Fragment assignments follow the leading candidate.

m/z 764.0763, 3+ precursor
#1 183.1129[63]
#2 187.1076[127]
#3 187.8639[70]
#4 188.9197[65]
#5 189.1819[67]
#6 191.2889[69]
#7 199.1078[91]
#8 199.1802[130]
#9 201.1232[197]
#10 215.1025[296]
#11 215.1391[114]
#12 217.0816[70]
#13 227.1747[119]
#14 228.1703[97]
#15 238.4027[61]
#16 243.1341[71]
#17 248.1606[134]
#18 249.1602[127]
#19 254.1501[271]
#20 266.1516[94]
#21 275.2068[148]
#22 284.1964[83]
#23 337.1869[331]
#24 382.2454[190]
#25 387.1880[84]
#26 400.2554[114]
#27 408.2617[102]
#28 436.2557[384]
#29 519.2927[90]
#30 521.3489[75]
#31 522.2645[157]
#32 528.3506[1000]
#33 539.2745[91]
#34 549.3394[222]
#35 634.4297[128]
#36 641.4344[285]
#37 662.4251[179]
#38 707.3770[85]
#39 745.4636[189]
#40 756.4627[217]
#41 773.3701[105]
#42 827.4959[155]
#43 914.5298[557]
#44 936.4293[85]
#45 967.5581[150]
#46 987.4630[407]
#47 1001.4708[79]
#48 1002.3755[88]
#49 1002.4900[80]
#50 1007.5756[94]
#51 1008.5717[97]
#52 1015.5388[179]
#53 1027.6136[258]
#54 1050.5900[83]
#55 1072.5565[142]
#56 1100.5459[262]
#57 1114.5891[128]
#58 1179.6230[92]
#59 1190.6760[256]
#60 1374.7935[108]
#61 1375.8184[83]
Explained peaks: y2 +KK 275.2068; y5 +PGV 528.3506; y6 +I 641.4344; y7 +D 756.4627; y8 +A 827.4959; y9 +S 914.5298; y10 +L 1027.6136; y11 +Y 1190.6760; y13 +AI 1374.7935; b2 +VD 215.1025; b9 987.4630; b10 +I 1100.5459; b20++ 1072.5565; a2 187.1076; internal IS-H2O 183.1129; internal IS 201.1232; internal SE 217.0816; internal VK 228.1703; internal PGV 254.1501; internal PGVK 382.2454; internal LSAD 387.1880
Leading candidate: VDISEDEKAIYLSADIPGVKK, probability 0.99
Modifications: none
Elemental formula: C102H168N24O35
Monoisotopic mass: 2289.2104 Da
Matched intensity: 52%
From protein: Heat shock protein, Hsp20 family (CT1970, Q8KB28)
Species: Chlorobaculum tepidum
Measured neutral mass: 2289.207 Da

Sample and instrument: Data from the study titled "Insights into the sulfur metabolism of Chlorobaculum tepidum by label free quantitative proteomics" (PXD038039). Source organism: Chlorobaculum tepidum TLS. Sample details: material: whole cell lysate; time: 40 hours post incubation. Protein cleavage by trypsin. The peptide ions were fragmented by HCD.